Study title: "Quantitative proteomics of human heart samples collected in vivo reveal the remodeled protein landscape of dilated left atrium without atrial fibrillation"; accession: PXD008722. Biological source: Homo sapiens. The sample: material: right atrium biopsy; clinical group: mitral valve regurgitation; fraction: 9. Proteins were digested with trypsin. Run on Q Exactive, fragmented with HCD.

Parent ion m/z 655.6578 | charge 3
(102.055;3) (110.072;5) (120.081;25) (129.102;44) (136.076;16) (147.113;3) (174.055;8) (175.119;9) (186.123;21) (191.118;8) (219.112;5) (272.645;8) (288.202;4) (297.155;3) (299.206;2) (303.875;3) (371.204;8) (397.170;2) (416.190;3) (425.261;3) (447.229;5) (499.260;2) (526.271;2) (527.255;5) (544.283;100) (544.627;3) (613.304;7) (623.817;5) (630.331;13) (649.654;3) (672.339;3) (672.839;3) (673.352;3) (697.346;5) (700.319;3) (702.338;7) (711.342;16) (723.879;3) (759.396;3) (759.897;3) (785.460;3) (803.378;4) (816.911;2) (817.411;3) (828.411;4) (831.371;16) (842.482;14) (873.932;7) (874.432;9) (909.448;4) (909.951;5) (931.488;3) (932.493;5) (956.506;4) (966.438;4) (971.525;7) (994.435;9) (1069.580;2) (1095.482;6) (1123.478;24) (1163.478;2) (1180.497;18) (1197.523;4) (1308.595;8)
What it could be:
1. RVDQNW(diox)YEGKIPGTNR, probable
Modifications: dioxidation on W6; Formula: C84H129N27O28; Theoretical neutral mass: 1963.9500 Da; Error: +0.8 ppm; Protein: Sorbin and SH3 domain-containing protein 2 (SORBS2, O94875); Order taken from the database: R1-D3, G13-N15
Ion assignments: 102.06 is imm(E), 120.08 is b2-NH3²⁺, 136.08 is imm(Y), 175.12 is y1, 186.12 is int GK, 272.65 is y5²⁺, 299.21 is int GKI, 371.20 is b3, 416.19 is b6²⁺, 447.23 is y4, 499.26 is b4, 526.27 is y5-H2O, 527.26 is y5-NH3, 544.28 is y5, 613.30 is b5, 649.65 is prec-H2O³⁺, 702.34 is b11-H2O²⁺, 711.34 is b11²⁺, 785.46 is y7, 803.38 is a6, 831.37 is b6, 842.48 is y8, 966.44 is a7, 971.53 is y9, 994.44 is b7, 1095.48 is a8, 1123.48 is b8, 1163.48 is b9-NH3, 1180.50 is b9, 1308.60 is b10